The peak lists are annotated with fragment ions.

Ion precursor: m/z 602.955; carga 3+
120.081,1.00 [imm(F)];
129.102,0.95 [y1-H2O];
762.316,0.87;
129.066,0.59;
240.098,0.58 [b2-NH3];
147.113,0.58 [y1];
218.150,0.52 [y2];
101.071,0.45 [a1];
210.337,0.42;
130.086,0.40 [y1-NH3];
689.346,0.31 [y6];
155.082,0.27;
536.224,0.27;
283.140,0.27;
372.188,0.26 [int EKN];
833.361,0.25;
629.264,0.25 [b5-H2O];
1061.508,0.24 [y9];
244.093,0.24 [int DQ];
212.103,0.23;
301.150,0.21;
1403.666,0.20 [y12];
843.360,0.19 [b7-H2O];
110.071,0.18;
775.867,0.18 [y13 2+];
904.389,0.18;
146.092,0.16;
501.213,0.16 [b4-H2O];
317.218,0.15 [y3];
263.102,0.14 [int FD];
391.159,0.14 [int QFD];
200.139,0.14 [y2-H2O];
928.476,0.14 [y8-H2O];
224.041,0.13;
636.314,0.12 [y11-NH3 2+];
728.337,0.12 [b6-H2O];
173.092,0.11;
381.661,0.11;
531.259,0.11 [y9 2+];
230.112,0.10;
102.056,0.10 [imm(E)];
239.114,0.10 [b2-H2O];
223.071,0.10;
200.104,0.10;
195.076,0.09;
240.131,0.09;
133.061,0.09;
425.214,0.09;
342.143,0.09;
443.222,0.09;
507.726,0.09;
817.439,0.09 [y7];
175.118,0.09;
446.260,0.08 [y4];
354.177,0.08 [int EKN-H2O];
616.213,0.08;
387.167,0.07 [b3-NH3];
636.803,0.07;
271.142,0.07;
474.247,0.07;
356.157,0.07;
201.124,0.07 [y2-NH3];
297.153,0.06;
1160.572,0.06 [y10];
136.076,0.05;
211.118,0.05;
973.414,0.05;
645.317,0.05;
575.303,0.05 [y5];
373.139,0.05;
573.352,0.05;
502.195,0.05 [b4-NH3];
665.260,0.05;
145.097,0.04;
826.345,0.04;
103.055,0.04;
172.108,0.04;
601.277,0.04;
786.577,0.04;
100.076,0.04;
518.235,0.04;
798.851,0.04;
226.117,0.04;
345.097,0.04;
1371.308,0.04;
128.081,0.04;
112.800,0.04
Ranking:
- QQFDQVDEKNEEVAK (99%)
Mods: none | Chemical formula: C76H119N21O30 | Calculated mass: 1805.8432 Da | Explained intensity: 56% | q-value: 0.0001 | Protein match: Flagellar hook-basal body complex protein FlhP (flhP, P39753) | Location: 47-61 | Species: Bacillus subtilis | Observed mass: 1805.843 Da | Order taken from the database: D4-Q5, D7-E8

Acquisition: Species sampled: Bacillus subtilis subsp. subtilis str. 168. Recorded for this sample: strain: 168. Digestion was done with trypsin. Instrument used: Q Exactive.